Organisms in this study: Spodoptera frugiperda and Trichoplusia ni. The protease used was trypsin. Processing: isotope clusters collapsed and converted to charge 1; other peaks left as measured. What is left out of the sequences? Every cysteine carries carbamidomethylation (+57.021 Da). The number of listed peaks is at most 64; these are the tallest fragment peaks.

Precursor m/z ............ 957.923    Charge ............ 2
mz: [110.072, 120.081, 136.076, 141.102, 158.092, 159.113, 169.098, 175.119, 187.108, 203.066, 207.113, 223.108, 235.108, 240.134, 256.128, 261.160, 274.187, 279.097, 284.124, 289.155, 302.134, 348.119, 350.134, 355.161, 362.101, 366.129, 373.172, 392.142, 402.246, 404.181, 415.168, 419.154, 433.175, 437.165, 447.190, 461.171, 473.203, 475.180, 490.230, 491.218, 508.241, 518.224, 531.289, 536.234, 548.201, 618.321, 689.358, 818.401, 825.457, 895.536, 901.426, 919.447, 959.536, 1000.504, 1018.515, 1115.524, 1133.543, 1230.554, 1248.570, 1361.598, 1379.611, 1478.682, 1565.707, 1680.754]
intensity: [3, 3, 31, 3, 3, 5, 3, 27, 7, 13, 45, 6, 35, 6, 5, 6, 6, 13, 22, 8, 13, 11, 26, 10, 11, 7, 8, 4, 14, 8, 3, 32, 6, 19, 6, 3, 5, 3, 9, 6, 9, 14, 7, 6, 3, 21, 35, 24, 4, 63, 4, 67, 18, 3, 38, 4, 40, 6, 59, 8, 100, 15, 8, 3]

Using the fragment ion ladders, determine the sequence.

Precursor m/z 957.923, charge 2+, neutral mass 1913.831 Da.

y series, read from the C-terminus, beginning at water plus a proton (19.018):
y1 175.119: +156.101 = R
y2 274.187: +99.068 = V
y3 402.246: +128.059 = Q
y4 531.289: +129.043 = E
y5 618.321: +87.032 = S
y6 689.358: +71.037 = A
y7 818.401: +129.043 = E
y8 919.447: +101.046 = T
y9 1018.515: +99.068 = V
y10 1133.543: +115.028 = D
y11 1248.570: +115.027 = D
y12 1379.611: +131.041 = M
y13 1478.682: +99.071 = V
y14 1565.707: +87.025 = S
From the end of the y ladder to the whole peptide (MH+): 349.13 = a mass that would fit W + Y

b-ion ladder, read starting at the N-terminus, from a single proton (1.007):
b2 235.108: +234.101 = a mass that would fit A + Y, or F + S, or H + P
b3 350.134: +115.026 = D
b4 437.165: +87.031 = S
b5 536.234: +99.069 = V

So far the sequence reads <gap 234.101>DSVMDDVTEASEQVR, with masses in place of the unread parts.

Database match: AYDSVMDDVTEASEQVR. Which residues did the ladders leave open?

234.101: AY, 234.100 by calculation
Calculated mass 1913.831 Da; observed 1913.831 Da.

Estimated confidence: 99%
Peak assignments: {"Y immonium": 136.076, "y1-NH3+": 158.092, "int. SV-CO": 159.113, "int. SV-H2O": 169.098, "y1+": 175.119, "int. SV": 187.108, "int. DS": 203.066, "a2+": 207.113, "b2+": 235.108, "y2+": 274.187, "int. YD": 279.097, "int. DSV-H2O": 284.124, "int. DSV": 302.134, "int. YDS-H2O": 348.119, "b3+": 350.134, "int. MDD": 362.101, "int. YDS": 366.129, "y3+": 402.246, "b4-H2O+": 419.154, "int. DSVM": 433.175, "b4+": 437.165, "int. VMDD": 461.171, "a5+": 508.241, "b5-H2O+": 518.224, "y4+": 531.289, "b5+": 536.234, "y5+": 618.321, "y6+": 689.358, "y7+": 818.401, "y8+": 919.447, "y9-H2O+": 1000.504, "y9+": 1018.515, "y10-H2O+": 1115.524, "y10+": 1133.543, "y11-H2O+": 1230.554, "y11+": 1248.570, "y12-H2O+": 1361.598, "y12+": 1379.611, "y13+": 1478.682, "y14+": 1565.707}